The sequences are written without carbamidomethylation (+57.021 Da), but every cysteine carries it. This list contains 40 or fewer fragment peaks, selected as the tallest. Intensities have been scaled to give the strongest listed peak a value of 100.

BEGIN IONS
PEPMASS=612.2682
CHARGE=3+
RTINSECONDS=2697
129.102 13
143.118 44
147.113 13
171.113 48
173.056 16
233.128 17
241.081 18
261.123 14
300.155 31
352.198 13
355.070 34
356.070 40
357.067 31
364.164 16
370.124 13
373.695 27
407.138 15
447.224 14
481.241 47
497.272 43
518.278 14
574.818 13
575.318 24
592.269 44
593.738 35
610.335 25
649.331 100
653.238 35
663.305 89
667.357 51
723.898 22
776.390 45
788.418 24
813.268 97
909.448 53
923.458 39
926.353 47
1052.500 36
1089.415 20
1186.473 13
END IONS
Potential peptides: {"THLEPAPYICCECGK": "99%"}
Modified residues: only the fixed ones
Molecular formula: C77H119N21O25S3
Calculated mass: 1833.7848 Da
Taxon: Homo sapiens
Fragment annotation:
129.102 → y1-H2O
147.113 → y1
352.198 → b3
364.164 → y3
373.695 → b7^2
407.138 → y6^2
481.241 → b4
593.738 → y9^2
649.331 → b6
653.238 → y5
813.268 → y6
909.448 → b8
926.353 → y7
1089.415 → y8
1186.473 → y9

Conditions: Species of origin: Homo sapiens. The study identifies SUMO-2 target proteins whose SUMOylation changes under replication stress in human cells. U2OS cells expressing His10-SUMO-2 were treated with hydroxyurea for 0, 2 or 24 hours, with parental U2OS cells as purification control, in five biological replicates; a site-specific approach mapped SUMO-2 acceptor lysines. Conditions of this sample: strain: U2OS; treatment: untreated; time: 0 h; extract: His10-SUMO-2 conjugate purification (denaturing). The proteins had been digested by trypsin. Fragmentation mode: HCD.